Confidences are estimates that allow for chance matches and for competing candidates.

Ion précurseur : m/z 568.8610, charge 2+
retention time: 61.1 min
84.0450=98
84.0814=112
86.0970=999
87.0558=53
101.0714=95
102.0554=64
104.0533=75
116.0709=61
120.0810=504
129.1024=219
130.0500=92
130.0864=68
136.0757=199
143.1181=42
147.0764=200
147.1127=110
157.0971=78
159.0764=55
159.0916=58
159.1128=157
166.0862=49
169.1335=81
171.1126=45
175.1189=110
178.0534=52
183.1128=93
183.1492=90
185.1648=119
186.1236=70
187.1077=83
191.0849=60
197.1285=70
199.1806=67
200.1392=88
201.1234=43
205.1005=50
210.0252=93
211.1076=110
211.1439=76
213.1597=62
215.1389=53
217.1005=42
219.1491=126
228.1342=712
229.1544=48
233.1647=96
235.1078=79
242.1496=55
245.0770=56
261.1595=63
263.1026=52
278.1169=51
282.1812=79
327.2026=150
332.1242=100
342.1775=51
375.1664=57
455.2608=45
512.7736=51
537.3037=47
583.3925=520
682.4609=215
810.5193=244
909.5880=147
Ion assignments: imm(Q-NH3) = 84.0450; imm(L/I) = 86.0970; imm(N) = 87.0558; imm(Q) = 101.0714; int. VP-CO = 169.1335; y1 = 175.1189; int. VI-CO = 185.1648; int. VP = 197.1285; a2 = 200.1392; b2-NH3 = 211.1076; int. VI = 213.1597; b2 = 228.1342; b3 = 327.2026; int. NVQ = 342.1775; b4 = 455.2608; b5-NH3 = 537.3037; y5 = 583.3925; y6 = 682.4609; y7 = 810.5193; y8 = 909.5880
Peptide candidates:
* LNVQVPVIVR (very strong, 99%)
PTMs: none
Calculated mass: 1135.7077 Da
Precursor error: -0.2 ppm
Share of listed intensity explained: 50%
Cleavages seen: 5 of 9
From protein: Succinate--CoA ligase [GDP-forming] subunit beta, mitochondrial (PLOB_00048420, A0ABN8PV61)
Protein's organism: Porites lobata

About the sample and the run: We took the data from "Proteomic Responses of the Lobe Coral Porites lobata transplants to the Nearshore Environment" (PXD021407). Source organism: Porites lobata. Reciprocal transplant experiment with lobe coral colonies from a polluted nearshore site and a less polluted offshore site, testing whether the populations are locally adapted. Fragments of three colonies per population were back- or cross-transplanted for 30 days (4 origin-by-site treatments) and the coral host proteome was compared. Sample details: material: coral fragment; extract: host S9 post-mitochondrial protein fraction, tryptic digest. Digest: trypsin. Mass spectrometer Q Exactive, fragmentation HCD.